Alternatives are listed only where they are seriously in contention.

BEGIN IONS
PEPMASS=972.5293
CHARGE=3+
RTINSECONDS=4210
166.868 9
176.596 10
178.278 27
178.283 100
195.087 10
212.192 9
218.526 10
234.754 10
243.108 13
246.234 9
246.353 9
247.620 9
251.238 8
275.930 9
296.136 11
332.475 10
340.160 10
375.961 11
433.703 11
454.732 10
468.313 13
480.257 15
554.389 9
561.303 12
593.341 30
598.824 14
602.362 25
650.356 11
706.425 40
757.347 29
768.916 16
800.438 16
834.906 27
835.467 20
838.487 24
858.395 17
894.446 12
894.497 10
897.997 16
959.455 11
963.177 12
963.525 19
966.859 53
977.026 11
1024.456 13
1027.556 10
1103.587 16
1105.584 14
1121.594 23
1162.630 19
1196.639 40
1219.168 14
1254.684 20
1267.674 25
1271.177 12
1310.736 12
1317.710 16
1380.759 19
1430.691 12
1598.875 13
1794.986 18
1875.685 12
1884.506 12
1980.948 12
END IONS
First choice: HGTIALIEQGTPVFALATQEHVNLSIR
Assignment confidence: high, 99%
PTMs: none
Mass error: -0.1 ppm
Intensity explained: 47%
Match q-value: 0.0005
Protein: Glutamine--fructose-6-phosphate aminotransferase [isomerizing] (glmS, P0CI73)
Protein positions: 500-526
Protein's organism: Bacillus subtilis
Precursor neutral mass: 2914.566 Da
Residues the ladder does not order: H1-G2, I4-A5, G10-T11, P12-V13, F14-A15, T18-E20, H21-V22, N23-L24, S25-R27
Assigned peaks:
- 966.859: prec-NH3^3+
- 1196.639: y_10
- 706.425: b_7
- 593.341: b_6
- 602.362: y_5
- 1267.674: y_11
- 838.487: y_7
- 1121.594: b_11
- 835.467: b_8
- 1380.759: y_12
- 963.525: b_9
- 1794.986: y_16
- 1103.587: b_11-H2O
- 897.997: y_16^2+
- 1317.710: b_13
- 480.257: b_5
- 598.824: y_10^2+
- 1105.584: y_20^2+
- 1598.875: y_14
- 561.303: b_11^2+
- 1310.736: y_24^2+
- 1271.177: b_24^2+
- 977.026: y_18^2+
- 650.356: b_13-H2O^2+
- 296.136: b_3
- 195.087: b_2

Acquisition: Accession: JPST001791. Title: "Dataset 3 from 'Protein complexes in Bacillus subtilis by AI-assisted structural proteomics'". organism=Bacillus subtilis subsp. subtilis str. 168. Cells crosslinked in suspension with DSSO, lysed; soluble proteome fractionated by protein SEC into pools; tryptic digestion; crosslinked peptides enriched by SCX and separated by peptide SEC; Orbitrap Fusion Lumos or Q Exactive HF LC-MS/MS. Experimental condition: strain: 168; material: cells, soluble proteome; treatment: in-cell crosslinking with DSSO; extract: crosslinked peptides enriched by cation exchange and size exclusion chromatography. Digestion: trypsin. What were the spectra measured on? Orbitrap Fusion Lumos.